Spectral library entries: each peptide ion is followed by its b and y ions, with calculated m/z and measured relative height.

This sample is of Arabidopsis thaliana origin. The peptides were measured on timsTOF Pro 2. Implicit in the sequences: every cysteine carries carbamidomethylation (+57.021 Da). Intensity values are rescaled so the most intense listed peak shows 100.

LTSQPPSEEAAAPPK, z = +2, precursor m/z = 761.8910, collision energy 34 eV
341.218|100 [y_3]; 412.255|74 [y_4]; 430.230|58 [b_4]; 996.500|78 [y_10]; 1093.552|69 [y_11]; 1111.527|78 [b_11]; 1279.616|92 [b_13]; 1308.643|26 [y_13]

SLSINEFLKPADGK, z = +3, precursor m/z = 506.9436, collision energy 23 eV
390.198|92 [y_4]; 487.251|58 [y_5]; 559.796|53 [y_10++]; 615.346|55 [y_6]; 616.338|72 [y_11++]; 659.854|100 [y_12++]; 728.430|44 [y_7]; 1032.572|58 [b_9]; 1118.584|43 [y_10]

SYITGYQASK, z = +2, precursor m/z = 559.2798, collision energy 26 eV
251.103|65 [b_2]; 364.187|67 [b_3]; 433.241|50 [y_4]; 465.234|23 [b_4]; 596.304|8 [y_5]; 653.325|100 [y_6]; 754.373|63 [y_7]; 867.457|54 [y_8]

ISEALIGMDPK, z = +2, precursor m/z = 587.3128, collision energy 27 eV
547.254|35 [y_5]; 773.423|71 [y_7]; 844.460|60 [y_8]; 973.502|53 [y_9]; 1060.534|100 [y_10]

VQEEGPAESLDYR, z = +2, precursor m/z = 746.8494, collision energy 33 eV
357.177|100 [b_3]; 453.209|95 [y_3]; 653.325|50 [y_5]; 782.368|31 [y_6]; 853.405|45 [y_7]; 950.458|64 [y_8]; 1136.522|56 [y_10]; 1265.564|32 [y_11]

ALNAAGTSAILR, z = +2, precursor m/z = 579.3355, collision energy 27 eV
299.171|36 [b_3]; 441.246|40 [b_5]; 472.324|47 [y_4]; 559.356|34 [y_5]; 599.315|19 [b_7]; 660.404|49 [y_6]; 717.425|53 [y_7]; 788.462|100 [y_8]; 859.500|30 [y_9]; 973.543|42 [y_10]

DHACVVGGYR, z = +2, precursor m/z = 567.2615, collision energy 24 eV
253.093|72 [b_2]; 324.130|100 [b_3]; 452.225|71 [y_4]; 551.294|80 [y_5]; 583.229|35 [b_5]; 682.298|36 [b_6]; 810.393|73 [y_7]; 881.430|96 [y_8]

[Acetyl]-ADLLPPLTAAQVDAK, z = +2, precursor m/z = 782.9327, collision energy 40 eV
333.177|79 [y_3]; 342.166|100 [b_3]; 455.250|74 [b_4]; 560.304|61 [y_5]; 631.341|60 [y_6]; 702.378|33 [y_7]; 916.510|78 [y_9]; 1013.563|47 [y_10]; 1110.615|72 [y_11]; 1223.699|72 [y_12]

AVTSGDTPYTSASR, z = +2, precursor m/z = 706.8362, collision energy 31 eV
420.220|100 [y_4]; 632.289|70 [b_7]; 781.384|61 [y_7]; 997.458|69 [y_9]; 1054.480|50 [y_10]; 1141.512|47 [y_11]; 1242.560|86 [y_12]

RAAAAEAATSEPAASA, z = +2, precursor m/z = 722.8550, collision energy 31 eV
299.183|44 [b_3]; 416.214|49 [y_5]; 545.257|19 [y_6]; 570.299|25 [b_6]; 632.289|11 [y_7]; 712.374|45 [b_8]; 733.336|27 [y_8]; 813.421|54 [b_9]; 875.411|36 [y_10]; 900.453|43 [b_10];
1029.496|100 [b_11]; 1197.586|48 [b_13]